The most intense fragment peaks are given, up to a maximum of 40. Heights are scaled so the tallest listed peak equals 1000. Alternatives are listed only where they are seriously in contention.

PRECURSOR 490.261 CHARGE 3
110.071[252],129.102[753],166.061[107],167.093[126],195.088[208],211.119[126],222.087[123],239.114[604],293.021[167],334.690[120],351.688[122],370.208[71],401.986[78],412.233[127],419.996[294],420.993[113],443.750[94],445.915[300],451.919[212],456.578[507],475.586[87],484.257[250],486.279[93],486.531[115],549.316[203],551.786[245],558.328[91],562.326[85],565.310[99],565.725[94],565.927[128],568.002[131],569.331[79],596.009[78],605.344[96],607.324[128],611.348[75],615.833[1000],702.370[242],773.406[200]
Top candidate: THKSEIAHRFKD, probability 99%
Intensity explained: 49%
Bonds covered: 7 of 11
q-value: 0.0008
Source protein: Albumin (ALB, P02769)
Protein positions: 26-37
Order not fixed by the main ion series: S4-E5, R9-D12
What each peak is:
110.071 → H immonium
211.119 → a2
239.114 → b2
351.688 → y5²⁺
443.750 → y7²⁺
456.578 → y11³⁺
484.257 → prec-H2O³⁺
551.786 → y9²⁺
565.310 → y4
569.331 → internal HRFK
607.324 → y10-NH3²⁺
615.833 → y10²⁺
702.370 → y5
773.406 → y6

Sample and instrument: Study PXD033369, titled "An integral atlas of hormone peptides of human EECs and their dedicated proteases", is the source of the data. Species of origin: Homo sapiens. The sample: genotype: CPE knockout. No digest: the peptides were measured without adding a protease. Tandem mass spectra were obtained on Orbitrap Exploris 480.